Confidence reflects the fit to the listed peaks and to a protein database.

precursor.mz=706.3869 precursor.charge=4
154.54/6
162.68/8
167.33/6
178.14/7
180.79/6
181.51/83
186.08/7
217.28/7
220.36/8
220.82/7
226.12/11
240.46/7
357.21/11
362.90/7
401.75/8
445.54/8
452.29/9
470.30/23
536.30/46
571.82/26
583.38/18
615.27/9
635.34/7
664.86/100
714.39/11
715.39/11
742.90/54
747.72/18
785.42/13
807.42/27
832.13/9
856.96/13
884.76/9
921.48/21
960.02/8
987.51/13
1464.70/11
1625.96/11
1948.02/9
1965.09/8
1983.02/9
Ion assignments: b3-H2O 226.12, b4 357.21, y7++ 401.75, b5-H2O 452.29, b5 470.30, y10++ 536.30, y11++ 571.82, b6 583.38, y12++ 664.86, y13++ 714.39, y14++ 742.90, y15++ 807.42, y16++ 856.96, y17++ 921.48
Assignment: ATALLLGPLMEVEGVWAPGDLRGVTTR
Assignment confidence: 90%
Mass error: +0.9 ppm | Backbone bonds with an ion: 12 of 26 | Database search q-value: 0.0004 | Source protein: TOG domain-containing protein (CHLRE_03g178700v5, A0A2K3DXK9) | Protein positions: 302-328 | Species: Chlamydomonas reinhardtii | Precursor neutral mass: 2821.518 Da | Stretches of unproven order: A1-L4, G7-M10, P18-D20, L21-R27

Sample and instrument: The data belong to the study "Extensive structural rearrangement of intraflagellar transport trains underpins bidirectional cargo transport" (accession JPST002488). Organism: Chlamydomonas reinhardtii. The sample: strain: CC-4422 (dhc1b-3, mt+); genotype: dhc1b-3 temperature-sensitive dynein-2 heavy chain mutant; material: cilia; treatment: 34 °C for 10 hours, in situ DSSO cross-linking; medium: Tris-acetate-phosphate (TAP); extract: DSSO cross-linked peptides, size exclusion chromatography fraction; fraction: SEC A4. Proteins were subjected to digestion with trypsin. The instrument used was Orbitrap Eclipse.